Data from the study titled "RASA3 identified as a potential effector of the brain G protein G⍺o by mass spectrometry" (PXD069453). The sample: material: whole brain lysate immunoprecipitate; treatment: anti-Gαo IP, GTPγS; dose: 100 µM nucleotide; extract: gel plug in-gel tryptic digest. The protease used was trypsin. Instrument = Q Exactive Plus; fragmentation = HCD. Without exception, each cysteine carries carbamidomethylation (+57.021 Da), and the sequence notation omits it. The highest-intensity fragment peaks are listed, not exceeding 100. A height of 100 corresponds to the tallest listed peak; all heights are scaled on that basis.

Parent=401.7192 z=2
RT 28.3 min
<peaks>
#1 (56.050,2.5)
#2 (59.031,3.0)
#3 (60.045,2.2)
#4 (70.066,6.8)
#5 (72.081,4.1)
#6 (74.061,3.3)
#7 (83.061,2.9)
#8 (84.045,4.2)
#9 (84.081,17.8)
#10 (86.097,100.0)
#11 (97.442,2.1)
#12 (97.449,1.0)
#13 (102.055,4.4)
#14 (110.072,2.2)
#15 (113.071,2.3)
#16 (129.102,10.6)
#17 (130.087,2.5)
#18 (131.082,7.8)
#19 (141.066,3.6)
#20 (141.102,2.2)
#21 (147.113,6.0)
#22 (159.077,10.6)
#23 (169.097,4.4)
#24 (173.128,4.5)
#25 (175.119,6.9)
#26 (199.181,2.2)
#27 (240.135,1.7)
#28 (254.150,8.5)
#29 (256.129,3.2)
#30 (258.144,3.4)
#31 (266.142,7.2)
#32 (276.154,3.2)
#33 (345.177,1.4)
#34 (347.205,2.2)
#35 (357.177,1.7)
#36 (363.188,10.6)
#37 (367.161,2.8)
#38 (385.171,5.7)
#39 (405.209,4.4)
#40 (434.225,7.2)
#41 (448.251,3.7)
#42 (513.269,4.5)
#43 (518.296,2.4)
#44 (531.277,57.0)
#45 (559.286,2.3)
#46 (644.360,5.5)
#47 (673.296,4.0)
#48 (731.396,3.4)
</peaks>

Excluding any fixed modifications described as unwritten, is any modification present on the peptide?
None to report.

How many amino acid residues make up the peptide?
8 residues in total.

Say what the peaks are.
imm. S 60.045
imm. P 70.066
imm. E-H2O 84.045
imm. K-NH3 84.081
imm. L/I 86.097
imm. E 102.055
y1-H2O 129.102
y1-NH3 130.087
a2 131.082
b2-H2O 141.066
PA-CO internal 141.102
y1 147.113
b2 159.077
PA internal 169.097
b3-H2O 254.150
PAS internal 256.129
y2-H2O 258.144
y5^2 266.142
y2 276.154
y3-H2O 345.177
y3 363.188
PASE internal 385.171
y4 434.225
y5-H2O 513.269
y5 531.277
y6 644.360
y7 731.396

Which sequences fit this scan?
#1 ASLPASEK (confidence 0.99)

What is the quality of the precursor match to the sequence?
theoretical_mz=401.7189; error=+0.8 ppm.